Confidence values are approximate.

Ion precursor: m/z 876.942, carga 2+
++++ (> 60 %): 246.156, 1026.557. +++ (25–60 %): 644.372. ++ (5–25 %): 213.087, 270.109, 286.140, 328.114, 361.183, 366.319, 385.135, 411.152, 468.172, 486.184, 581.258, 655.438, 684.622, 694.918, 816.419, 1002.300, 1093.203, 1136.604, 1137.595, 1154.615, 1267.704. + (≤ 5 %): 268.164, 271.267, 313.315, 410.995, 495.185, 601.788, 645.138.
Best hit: GPDDTIQPIGDLAVDAR (99%)
Formula: C74H121N21O28
Share of listed intensity explained: 84%
Source protein: LipD protein, putative (CT2049, Q8KAV2)
Location: 248-264
Neutral mass: 1751.869 Da
Residues whose order the peaks leave open: G1-D3, P8-I9, G10-D11, L12-V14, A16-R17
Fragment annotation: internal PD at 213.09, y2 at 246.16, internal PIG at 268.16, b3 at 270.11, internal IGD at 286.14, internal PDD at 328.11, y3 at 361.18, b4 at 385.14, b5-H2O at 468.17, b5 at 486.18, b6-H2O at 581.26, y6 at 644.37, y8 at 816.42, y10 at 1026.56, y11-H2O at 1136.60, y11-NH3 at 1137.60, y11 at 1154.62, y12 at 1267.70

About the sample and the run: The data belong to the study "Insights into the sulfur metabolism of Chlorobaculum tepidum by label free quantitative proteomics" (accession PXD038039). Species sampled: Chlorobaculum tepidum TLS. Sample details: material: whole cell lysate; time: 40 hours post incubation. Peptides were generated by digestion with trypsin. Tandem mass spectra were obtained by HCD.